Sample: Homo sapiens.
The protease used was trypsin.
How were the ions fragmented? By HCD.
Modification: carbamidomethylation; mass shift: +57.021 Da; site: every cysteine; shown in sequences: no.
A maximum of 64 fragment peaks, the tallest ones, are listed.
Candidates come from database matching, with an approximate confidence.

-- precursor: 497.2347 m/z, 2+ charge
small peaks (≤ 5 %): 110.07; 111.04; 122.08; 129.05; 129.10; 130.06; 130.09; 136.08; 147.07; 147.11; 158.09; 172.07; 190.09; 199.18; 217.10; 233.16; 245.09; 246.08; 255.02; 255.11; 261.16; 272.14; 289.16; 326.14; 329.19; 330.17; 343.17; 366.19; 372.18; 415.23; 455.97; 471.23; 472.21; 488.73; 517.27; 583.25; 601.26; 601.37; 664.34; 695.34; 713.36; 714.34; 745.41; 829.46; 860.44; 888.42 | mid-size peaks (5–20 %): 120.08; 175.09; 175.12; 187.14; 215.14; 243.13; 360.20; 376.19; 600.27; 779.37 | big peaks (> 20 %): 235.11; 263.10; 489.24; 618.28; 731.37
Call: DFLEEANR (99%)
Modifications: none
Formula: C42H64N12O16
Monoisotopic mass: 992.4563 Da
Mass error: -1.5 ppm
Intensity explained: 84%
Protein match: Ribosomal RNA-processing protein 8 (RRP8, O43159)
Order not fixed by the main ion series: D1-F2
Assigned peaks: y1+ 175.12 | y2+ 289.16 | y3+ 360.20 | y4+ 489.24 | y5+ 618.28 | y6+ 731.37 | y6++ 366.19 | b2+ 263.10 | b3+ 376.19 | y1-NH3+ 158.09 | y2-NH3+ 272.14 | y3-NH3+ 343.17 | y4-H2O+ 471.23 | y4-NH3+ 472.21 | y5-H2O+ 600.27 | y6-H2O+ 713.36 | y6-NH3+ 714.34 | b2-H2O+ 245.09 | a2+ 235.11 | int LE-CO 215.14 | int FL-CO 233.16 | int LE 243.13 | int FL 261.16 | int LEE 372.18 | imm. F 120.08